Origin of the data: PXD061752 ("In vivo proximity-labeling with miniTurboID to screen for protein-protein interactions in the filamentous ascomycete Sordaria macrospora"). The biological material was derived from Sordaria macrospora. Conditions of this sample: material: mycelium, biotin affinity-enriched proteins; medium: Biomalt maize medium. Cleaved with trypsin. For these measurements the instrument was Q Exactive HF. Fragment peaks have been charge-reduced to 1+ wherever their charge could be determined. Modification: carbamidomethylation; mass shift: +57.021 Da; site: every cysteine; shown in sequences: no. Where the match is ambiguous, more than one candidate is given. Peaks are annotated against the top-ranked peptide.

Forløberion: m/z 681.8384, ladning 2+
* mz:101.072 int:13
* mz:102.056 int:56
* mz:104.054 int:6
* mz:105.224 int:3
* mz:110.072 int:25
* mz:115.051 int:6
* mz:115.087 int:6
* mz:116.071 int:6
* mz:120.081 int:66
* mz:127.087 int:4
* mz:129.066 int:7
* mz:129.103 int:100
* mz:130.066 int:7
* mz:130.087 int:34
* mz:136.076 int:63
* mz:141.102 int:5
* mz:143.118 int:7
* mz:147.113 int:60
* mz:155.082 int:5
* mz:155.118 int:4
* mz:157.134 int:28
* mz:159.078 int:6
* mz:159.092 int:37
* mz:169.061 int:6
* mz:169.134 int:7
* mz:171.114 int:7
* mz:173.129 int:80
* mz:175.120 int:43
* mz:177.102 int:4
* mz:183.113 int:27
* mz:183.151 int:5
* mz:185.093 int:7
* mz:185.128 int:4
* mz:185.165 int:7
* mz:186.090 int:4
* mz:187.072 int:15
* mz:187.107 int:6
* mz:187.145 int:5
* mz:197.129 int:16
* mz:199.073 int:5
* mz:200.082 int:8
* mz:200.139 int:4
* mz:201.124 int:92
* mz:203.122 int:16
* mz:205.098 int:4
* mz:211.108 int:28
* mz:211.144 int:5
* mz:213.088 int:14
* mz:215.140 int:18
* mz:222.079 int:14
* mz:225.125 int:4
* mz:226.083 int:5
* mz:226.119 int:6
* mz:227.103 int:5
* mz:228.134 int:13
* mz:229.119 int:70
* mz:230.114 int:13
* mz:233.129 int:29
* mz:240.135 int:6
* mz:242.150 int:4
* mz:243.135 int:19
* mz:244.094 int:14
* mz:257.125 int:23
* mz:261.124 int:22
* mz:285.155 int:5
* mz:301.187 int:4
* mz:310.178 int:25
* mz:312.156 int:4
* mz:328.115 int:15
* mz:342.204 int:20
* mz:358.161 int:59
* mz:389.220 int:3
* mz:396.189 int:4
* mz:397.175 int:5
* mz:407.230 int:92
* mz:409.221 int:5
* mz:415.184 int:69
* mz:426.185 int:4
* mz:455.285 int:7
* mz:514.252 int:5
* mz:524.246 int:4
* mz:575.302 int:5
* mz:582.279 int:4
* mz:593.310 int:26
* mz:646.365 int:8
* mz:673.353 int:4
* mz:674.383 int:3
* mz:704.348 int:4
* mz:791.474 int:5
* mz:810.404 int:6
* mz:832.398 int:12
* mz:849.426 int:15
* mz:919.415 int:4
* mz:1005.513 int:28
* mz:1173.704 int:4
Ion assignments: 147.113 -> y1 +K; 310.178 -> y2 +Y; 407.230 -> y3 +P; 593.310 -> y4 +W; 849.426 -> y6 +QQ; 1005.513 -> y8 +GV; 229.119 -> b2 +[+27.9949]-SI; 358.161 -> b3 +E; 415.184 -> b4 +G; 514.252 -> b5 +V; 129.103 -> y1-H2O; 130.087 -> y1-NH3; 389.220 -> y3-H2O; 575.302 -> y4-H2O; 704.348 -> y5-NH3; 832.398 -> y6-NH3; 211.108 -> b2-H2O; 397.175 -> b4-H2O; 201.124 -> a2; 159.078 -> int EG-CO; 169.061 -> int EG-H2O; 187.072 -> int EG; 200.139 -> int VQ-CO; 215.140 -> int IE-CO; 225.125 -> int IE-H2O; 228.134 -> int VQ; 233.129 -> int PY-CO; 243.135 -> int IE; 257.125 -> int QQ; 261.124 -> int PY; 285.155 -> int GVQ; 101.072 -> Q immonium; 102.056 -> E immonium; 136.076 -> Y immonium; 159.092 -> W immonium
Match: [+27.9949]-SIEGVQQWPYK
Estimated probability: 90%
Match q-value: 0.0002
Organism: Sordaria macrospora
Neutral mass: 1361.662 Da
Stretches of unproven order: S1-I2